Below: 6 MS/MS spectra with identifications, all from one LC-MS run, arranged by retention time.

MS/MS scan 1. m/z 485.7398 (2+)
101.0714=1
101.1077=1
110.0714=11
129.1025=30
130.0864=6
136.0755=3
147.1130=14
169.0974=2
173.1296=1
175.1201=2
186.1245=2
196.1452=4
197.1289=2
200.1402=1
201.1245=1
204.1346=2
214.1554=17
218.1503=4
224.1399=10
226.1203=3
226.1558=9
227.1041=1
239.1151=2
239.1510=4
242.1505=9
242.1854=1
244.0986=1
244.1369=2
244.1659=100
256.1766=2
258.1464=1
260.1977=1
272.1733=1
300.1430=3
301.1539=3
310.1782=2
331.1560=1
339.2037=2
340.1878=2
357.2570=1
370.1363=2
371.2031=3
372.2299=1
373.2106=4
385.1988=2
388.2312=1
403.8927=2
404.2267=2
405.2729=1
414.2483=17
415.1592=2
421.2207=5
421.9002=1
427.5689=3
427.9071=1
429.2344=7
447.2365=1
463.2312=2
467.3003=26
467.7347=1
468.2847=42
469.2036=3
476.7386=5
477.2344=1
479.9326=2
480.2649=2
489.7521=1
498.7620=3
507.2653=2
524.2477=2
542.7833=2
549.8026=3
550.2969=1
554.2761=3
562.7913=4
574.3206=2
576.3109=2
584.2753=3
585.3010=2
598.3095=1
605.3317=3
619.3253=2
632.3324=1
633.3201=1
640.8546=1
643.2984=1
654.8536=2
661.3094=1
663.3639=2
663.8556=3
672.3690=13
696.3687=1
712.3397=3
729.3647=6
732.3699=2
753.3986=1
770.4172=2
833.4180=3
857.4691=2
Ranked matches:
* HTLGDHYK - 0.90
Mods: none; Theoretical neutral mass: 969.4668 Da; Explained intensity: 18%
Interpreted peaks:
m/z 101.1077: imm(K)
m/z 110.0714: imm(H)
m/z 129.1025: y1-H2O
m/z 130.0864: y1-NH3
m/z 136.0755: imm(Y)
m/z 147.1130: y1
m/z 239.1151: b2
m/z 310.1782: y2
m/z 331.1560: b6^2+
m/z 447.2365: y3
m/z 476.7386: prec-H2O^2+
m/z 477.2344: prec-NH3^2+
m/z 524.2477: b5
m/z 643.2984: b6-H2O
m/z 661.3094: b6
m/z 732.3699: y6
m/z 833.4180: y7

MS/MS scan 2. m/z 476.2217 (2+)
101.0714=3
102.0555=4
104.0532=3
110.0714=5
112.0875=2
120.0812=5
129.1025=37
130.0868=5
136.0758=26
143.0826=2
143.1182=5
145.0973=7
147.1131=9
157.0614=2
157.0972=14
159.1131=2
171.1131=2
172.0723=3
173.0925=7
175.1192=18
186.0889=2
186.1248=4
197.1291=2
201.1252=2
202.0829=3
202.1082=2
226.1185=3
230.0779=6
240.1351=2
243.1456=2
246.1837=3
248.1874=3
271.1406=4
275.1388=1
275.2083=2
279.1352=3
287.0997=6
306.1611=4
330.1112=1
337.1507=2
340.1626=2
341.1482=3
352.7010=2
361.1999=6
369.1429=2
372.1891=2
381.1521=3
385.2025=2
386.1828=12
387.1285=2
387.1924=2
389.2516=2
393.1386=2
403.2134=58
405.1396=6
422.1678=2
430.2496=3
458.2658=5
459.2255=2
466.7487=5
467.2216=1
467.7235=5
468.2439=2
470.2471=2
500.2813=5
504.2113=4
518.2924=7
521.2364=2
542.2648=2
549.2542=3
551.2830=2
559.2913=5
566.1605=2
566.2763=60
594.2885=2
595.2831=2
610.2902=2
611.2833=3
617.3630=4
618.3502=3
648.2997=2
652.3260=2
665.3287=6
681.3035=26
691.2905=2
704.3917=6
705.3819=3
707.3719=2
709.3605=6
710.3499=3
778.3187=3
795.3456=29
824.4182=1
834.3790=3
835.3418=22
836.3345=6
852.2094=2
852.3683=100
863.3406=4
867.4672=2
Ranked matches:
* VGNDYPMR - 0.99
Mods: none; Theoretical neutral mass: 950.4280 Da; Explained intensity: 65%
Interpreted peaks:
m/z 104.0532: imm(M)
m/z 112.0875: imm(R-NH3)
m/z 129.1025: a2
m/z 136.0758: imm(Y)
m/z 157.0972: b2
m/z 172.0723: internal GN
m/z 175.1192: y1
m/z 202.0829: internal ND-CO
m/z 230.0779: internal ND
m/z 243.1456: a3
m/z 271.1406: b3
m/z 287.0997: internal GND
m/z 306.1611: y2
m/z 369.1429: b4-NH3
m/z 385.2025: y3-H2O
m/z 386.1828: y3-NH3
m/z 393.1386: internal NDY
m/z 403.2134: y3
m/z 467.2216: prec-H2O^2+
m/z 549.2542: y4-NH3
m/z 566.2763: y4
m/z 681.3035: y5
m/z 778.3187: y6-NH3
m/z 795.3456: y6
m/z 835.3418: y7-NH3
m/z 852.3683: y7

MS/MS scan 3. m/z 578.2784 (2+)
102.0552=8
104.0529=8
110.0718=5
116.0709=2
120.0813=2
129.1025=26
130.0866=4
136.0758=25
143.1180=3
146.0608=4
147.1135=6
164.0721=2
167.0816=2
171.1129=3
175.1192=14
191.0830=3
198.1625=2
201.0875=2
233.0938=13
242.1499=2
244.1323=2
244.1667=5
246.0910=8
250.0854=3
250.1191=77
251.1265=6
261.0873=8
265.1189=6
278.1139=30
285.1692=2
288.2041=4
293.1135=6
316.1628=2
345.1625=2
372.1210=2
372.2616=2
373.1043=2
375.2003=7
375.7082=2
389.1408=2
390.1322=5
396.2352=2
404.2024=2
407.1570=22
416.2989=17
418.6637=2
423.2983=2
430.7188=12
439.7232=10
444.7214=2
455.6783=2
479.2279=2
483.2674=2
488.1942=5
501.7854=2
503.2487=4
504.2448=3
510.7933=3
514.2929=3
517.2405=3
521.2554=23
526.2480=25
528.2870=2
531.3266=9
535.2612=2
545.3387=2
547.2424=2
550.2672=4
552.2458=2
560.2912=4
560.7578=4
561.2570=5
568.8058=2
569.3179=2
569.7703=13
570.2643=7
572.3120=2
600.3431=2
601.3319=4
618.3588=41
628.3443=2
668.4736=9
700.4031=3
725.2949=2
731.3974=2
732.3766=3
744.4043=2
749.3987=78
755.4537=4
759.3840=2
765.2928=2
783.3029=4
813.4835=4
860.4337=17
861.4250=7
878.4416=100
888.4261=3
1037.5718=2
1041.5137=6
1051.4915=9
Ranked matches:
* NYEMSDKIR - 0.99
Mods: none; Theoretical neutral mass: 1154.5390 Da; Explained intensity: 67%
Interpreted peaks:
m/z 102.0552: imm(E)
m/z 104.0529: imm(M)
m/z 136.0758: imm(Y)
m/z 175.1192: y1
m/z 250.1191: a2
m/z 261.0873: b2-NH3
m/z 265.1189: internal YE-CO
m/z 278.1139: b2
m/z 288.2041: y2
m/z 293.1135: internal YE
m/z 375.2003: y6^2+
m/z 390.1322: b3-NH3
m/z 407.1570: b3
m/z 416.2989: y3
m/z 430.7188: y7-H2O^2+
m/z 439.7232: y7^2+
m/z 521.2554: y8^2+
m/z 531.3266: y4
m/z 569.7703: prec-NH3^2+
m/z 600.3431: y5-H2O
m/z 601.3319: y5-NH3
m/z 618.3588: y5
m/z 732.3766: y6-NH3
m/z 749.3987: y6
m/z 860.4337: y7-H2O
m/z 878.4416: y7
m/z 1041.5137: y8

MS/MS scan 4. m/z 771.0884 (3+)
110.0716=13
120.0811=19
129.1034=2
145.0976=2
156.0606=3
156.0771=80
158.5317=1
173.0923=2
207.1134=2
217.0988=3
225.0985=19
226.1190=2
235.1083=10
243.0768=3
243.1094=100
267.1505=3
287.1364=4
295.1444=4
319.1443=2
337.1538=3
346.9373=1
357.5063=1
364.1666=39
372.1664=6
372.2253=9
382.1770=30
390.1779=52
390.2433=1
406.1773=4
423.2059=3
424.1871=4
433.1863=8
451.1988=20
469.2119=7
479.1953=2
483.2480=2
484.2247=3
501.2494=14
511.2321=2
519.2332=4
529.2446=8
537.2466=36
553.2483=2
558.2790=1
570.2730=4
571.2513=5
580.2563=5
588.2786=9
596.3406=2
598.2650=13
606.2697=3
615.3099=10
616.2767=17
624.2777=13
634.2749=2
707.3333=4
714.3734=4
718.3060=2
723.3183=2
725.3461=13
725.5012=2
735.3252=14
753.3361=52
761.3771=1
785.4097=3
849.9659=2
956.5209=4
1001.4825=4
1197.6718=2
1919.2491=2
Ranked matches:
* TANLTIINKIDISEAVGADPQK - 0.90
Mods: none; Theoretical neutral mass: 2310.2431 Da; Explained intensity: 9%
Interpreted peaks:
m/z 129.1034: y1-H2O
m/z 145.0976: a2
m/z 173.0923: b2
m/z 287.1364: b3
m/z 372.2253: y3
m/z 483.2480: b5-H2O
m/z 501.2494: y10^2+
m/z 558.2790: y5
m/z 596.3406: b6-H2O
m/z 615.3099: y6
m/z 714.3734: y7
m/z 785.4097: y8
m/z 956.5209: y18^2+
m/z 1001.4825: y10
m/z 1197.6718: b11

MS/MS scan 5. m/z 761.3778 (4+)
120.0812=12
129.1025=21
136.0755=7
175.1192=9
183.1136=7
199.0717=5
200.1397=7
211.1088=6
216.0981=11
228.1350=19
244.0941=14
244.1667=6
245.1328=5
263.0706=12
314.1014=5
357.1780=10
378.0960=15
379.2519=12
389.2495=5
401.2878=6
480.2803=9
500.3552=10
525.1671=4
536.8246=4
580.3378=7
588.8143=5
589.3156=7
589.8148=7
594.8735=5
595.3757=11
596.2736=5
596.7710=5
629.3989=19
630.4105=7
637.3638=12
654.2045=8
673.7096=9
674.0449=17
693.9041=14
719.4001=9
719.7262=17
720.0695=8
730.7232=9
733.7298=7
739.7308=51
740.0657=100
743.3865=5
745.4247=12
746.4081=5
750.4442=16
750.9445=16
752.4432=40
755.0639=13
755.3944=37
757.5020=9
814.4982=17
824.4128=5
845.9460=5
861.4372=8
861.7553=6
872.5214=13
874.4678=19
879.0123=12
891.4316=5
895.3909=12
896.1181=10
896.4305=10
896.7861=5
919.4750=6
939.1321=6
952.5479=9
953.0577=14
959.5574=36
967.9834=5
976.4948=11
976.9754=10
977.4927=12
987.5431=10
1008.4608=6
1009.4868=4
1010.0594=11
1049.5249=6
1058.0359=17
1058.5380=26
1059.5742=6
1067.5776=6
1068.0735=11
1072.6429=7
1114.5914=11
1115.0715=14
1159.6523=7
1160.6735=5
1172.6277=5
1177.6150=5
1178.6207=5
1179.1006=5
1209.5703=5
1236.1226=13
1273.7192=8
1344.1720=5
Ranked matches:
* INESQNELYNFKNEFNALENEINKK - 0.99
Mods: none; Theoretical neutral mass: 3041.4730 Da; Explained intensity: 23%
Interpreted peaks:
m/z 120.0812: imm(F)
m/z 129.1025: y1-H2O
m/z 136.0755: imm(Y)
m/z 200.1397: a2
m/z 211.1088: b2-NH3
m/z 228.1350: b2
m/z 357.1780: b3
m/z 389.2495: y3
m/z 743.3865: y18^3+
m/z 745.4247: y6
m/z 824.4128: y20^3+
m/z 845.9460: y14^2+
m/z 874.4678: y7
m/z 896.1181: y22^3+
m/z 919.4750: y15^2+
m/z 939.1321: y23^3+
m/z 967.9834: y16-NH3^2+
m/z 976.4948: y16^2+
m/z 987.5431: y8
m/z 1049.5249: y17-NH3^2+
m/z 1058.0359: y17^2+
m/z 1058.5380: y17^2+ 13C
m/z 1114.5914: y18^2+
m/z 1172.6277: y10
m/z 1179.1006: y19^2+
m/z 1236.1226: y20^2+
Likely also present: M[Oxidation]DDFEKIINSLSDKEVILR, 3+, precursor 761.07. Ions: y1 175.1192, b2 263.0706, b3 378.0960, y3 401.2878, y4 500.3552, b4 525.1671, y5 629.3989, y6 757.5020, y7 872.5214, b7 895.3909, y8 959.5574, y9 1072.6429, y11 1273.7192

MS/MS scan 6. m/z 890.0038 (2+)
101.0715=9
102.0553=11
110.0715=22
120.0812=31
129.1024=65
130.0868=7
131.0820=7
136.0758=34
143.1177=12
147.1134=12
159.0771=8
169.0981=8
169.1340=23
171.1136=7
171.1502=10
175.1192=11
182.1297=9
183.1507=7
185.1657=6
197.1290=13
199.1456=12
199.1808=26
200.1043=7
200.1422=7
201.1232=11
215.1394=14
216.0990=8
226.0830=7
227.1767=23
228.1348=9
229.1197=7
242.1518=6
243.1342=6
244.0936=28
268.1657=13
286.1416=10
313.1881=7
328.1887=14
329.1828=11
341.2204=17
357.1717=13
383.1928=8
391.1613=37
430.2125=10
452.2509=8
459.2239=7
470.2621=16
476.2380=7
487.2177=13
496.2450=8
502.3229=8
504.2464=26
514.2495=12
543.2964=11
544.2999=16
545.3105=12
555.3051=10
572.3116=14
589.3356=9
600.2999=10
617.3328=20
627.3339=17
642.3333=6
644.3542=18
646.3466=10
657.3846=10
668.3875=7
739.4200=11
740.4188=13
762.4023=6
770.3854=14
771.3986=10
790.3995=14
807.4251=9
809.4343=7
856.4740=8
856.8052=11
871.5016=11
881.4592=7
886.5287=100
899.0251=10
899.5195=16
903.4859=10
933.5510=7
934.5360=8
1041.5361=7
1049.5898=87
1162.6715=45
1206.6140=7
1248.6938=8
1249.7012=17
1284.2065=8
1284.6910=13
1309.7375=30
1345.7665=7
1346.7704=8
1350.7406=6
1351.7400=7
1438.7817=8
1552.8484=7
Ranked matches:
* ILNEFIYPSSIEILK - 0.99
Mods: none; Theoretical neutral mass: 1777.9866 Da; Explained intensity: 46%
Interpreted peaks:
m/z 102.0553: imm(E)
m/z 120.0812: imm(F)
m/z 129.1024: y1-H2O
m/z 130.0868: y1-NH3
m/z 136.0758: imm(Y)
m/z 147.1134: y1
m/z 199.1808: a2
m/z 227.1767: b2
m/z 341.2204: b3
m/z 391.1613: internal NEF
m/z 452.2509: b4-H2O
m/z 470.2621: b4
m/z 502.3229: y4
m/z 504.2464: internal LNEF
m/z 514.2495: internal PSSIE
m/z 589.3356: a5
m/z 600.2999: b5-NH3
m/z 617.3328: b5
m/z 627.3339: internal PSSIEI
m/z 886.5287: y8
m/z 1049.5898: y9
m/z 1162.6715: y10
m/z 1309.7375: y11
m/z 1438.7817: y12
m/z 1552.8484: y13

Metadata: Species listed for the study: Nitratidesulfovibrio vulgaris str. Hildenborough and Methanococcus maripaludis S2. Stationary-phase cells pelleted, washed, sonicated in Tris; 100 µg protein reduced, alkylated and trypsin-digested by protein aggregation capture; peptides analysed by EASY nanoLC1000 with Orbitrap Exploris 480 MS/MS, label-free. Sample conditions: treatment: monoculture; material: whole cells; medium: CCMA medium, anaerobic, 37 °C; time: stationary phase. Proteolysis was carried out with trypsin. The peptide ions were fragmented by HCD; the mass spectrometer was Orbitrap Exploris 480.